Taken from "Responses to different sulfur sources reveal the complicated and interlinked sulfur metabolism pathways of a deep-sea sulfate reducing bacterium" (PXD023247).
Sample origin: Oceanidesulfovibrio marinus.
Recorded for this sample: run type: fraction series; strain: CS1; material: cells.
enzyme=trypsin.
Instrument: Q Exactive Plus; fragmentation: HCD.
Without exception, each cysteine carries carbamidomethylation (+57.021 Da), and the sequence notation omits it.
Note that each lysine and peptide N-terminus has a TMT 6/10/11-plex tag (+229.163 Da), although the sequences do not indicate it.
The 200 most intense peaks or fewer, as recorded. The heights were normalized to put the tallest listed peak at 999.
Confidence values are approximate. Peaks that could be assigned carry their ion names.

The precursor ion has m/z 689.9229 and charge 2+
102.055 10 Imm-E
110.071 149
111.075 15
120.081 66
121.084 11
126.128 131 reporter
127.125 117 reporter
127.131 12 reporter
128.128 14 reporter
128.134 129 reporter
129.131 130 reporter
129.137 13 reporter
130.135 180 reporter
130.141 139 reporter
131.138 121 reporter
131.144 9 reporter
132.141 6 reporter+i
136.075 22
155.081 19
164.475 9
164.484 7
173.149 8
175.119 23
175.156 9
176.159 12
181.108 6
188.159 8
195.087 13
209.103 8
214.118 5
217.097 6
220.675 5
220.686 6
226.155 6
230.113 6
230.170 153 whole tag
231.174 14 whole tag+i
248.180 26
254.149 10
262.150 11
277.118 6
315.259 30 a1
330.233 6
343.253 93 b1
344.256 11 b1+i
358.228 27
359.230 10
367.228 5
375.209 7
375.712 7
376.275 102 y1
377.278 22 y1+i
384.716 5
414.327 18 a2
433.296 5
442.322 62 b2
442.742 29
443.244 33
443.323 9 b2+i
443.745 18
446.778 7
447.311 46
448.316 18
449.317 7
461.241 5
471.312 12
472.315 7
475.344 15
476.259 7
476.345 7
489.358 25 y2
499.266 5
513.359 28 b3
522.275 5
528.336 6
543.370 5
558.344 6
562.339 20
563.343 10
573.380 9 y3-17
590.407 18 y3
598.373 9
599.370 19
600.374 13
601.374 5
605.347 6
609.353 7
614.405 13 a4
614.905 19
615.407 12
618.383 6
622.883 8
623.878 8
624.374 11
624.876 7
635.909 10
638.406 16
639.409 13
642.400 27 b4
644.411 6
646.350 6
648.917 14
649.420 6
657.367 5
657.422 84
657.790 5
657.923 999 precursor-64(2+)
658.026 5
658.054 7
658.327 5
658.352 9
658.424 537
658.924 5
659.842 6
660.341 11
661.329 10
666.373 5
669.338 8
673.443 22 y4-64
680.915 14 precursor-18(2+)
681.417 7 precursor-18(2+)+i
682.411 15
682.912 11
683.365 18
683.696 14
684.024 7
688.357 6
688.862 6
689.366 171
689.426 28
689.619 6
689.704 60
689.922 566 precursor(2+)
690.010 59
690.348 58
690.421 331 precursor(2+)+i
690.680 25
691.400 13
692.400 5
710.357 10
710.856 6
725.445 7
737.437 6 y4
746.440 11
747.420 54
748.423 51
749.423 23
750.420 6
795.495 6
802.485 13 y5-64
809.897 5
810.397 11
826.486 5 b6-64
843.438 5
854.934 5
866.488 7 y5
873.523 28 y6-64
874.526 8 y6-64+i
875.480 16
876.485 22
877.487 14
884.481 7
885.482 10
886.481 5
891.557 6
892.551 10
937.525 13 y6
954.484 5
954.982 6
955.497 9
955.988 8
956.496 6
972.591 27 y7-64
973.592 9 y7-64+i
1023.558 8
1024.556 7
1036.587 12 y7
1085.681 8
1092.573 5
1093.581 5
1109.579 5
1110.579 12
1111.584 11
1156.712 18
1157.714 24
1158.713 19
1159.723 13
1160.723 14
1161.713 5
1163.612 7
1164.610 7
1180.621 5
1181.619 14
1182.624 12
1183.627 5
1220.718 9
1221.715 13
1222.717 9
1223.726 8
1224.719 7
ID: LVAEM(ox)TLK, very high
Calculated mass: 1377.8307 Da
Precursor mass error: +0.4 ppm
Intensity explained: 57%
Bonds covered: 7 of 7
Measured neutral mass: 1377.831 Da